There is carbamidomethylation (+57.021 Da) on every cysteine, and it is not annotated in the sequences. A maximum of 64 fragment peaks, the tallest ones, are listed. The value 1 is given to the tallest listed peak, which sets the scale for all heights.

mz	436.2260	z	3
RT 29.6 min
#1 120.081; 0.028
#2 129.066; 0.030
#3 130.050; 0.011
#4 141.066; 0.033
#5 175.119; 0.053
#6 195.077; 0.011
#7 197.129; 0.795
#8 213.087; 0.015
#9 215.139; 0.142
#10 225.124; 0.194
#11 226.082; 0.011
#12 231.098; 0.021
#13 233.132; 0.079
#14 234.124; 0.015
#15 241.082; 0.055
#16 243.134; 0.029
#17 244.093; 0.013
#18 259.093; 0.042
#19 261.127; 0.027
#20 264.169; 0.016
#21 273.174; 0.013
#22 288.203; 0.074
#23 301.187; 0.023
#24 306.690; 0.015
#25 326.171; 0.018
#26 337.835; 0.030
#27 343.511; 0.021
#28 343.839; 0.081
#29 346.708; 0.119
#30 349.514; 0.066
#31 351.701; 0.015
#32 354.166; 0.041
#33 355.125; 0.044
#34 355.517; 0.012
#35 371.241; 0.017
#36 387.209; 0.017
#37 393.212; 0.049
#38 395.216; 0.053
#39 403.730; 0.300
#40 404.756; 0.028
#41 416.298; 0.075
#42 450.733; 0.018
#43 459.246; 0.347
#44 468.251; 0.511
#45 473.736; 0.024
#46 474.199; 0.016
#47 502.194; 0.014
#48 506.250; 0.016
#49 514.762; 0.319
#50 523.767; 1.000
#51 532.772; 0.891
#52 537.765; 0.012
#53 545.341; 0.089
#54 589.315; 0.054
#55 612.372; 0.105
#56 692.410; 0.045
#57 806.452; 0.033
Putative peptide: ELEENFEKLR
Estimated probability: 99%
Alternative assignments: none
Precursor error: -0.2 ppm; Neutral mass: 1305.656 Da
Interpreted peaks: y1 175.119, y2 288.203, y3 416.298, y4 545.341, y4^2 273.174, y5 692.410, y5^2 346.708, y6 806.452, y6^2 403.730, y7^2 468.251, y8^2 532.772, y8^3 355.517, y9^2 589.315, y9^3 393.212, b2 243.134, y4-H2O^2 264.169, y6-NH3^2 395.216, y7-H2O^2 459.246, y8-H2O^2 523.767, b2-H2O 225.124, b3-H2O 354.166, a2 215.139, internal EN-H2O 226.082, internal EE-CO 231.098, internal EE-H2O 241.082, internal EN 244.093, internal EE 259.093, F immonium 120.081

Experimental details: The sample: run type: standard. Fragmentation was carried out by HCD. Source: synthetic peptides.